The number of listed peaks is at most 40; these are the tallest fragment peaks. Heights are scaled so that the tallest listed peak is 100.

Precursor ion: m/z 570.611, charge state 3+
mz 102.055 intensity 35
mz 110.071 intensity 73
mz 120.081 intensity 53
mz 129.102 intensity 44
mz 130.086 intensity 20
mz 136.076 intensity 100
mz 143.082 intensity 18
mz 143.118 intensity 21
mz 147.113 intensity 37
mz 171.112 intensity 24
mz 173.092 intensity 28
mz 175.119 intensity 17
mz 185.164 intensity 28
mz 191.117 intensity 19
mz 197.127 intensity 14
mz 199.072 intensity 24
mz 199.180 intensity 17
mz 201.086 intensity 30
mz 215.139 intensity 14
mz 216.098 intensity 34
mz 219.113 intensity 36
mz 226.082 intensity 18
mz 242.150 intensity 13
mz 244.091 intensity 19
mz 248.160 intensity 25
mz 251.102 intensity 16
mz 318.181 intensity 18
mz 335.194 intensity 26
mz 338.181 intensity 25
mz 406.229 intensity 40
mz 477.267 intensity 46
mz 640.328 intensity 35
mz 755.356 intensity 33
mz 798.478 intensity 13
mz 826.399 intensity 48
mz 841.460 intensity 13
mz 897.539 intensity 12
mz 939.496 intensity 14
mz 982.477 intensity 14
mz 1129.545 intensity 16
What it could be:
* NESLHFGVADYAASTK	99%
Modified residues: none | Matched intensity: 71% | Cleavages seen: 11 of 15 | From protein: HpcH/HpaI aldolase/citrate lyase domain-containing protein (PCOR1329_LOCUS28404, A0ABN9SBY0)
Fragment annotation: 147.11 (y1) | 248.16 (y2) | 335.19 (y3) | 406.23 (y4) | 477.27 (y5) | 640.33 (y6) | 755.36 (y7) | 826.40 (y8) | 982.48 (y10) | 1129.55 (y11) | 244.09 (b2) | 129.10 (y1-H2O) | 130.09 (y1-NH3) | 226.08 (b2-H2O) | 216.10 (a2) | 143.08 (int. AA) | 143.12 (int. VA-CO) | 171.11 (int. VA) | 338.18 (int. SLH) | 102.06 (immonium E) | 110.07 (immonium H) | 120.08 (immonium F) | 136.08 (immonium Y)

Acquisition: Sample: Prorocentrum donghaiense. Sample conditions: material: cells (field phytoplankton); setting: coastal sea, dinoflagellate bloom area; extract: tryptic peptides, high-pH reversed-phase fraction. Proteolytic enzyme: trypsin. Instrument used: Q Exactive HF. Fragmentation used: HCD.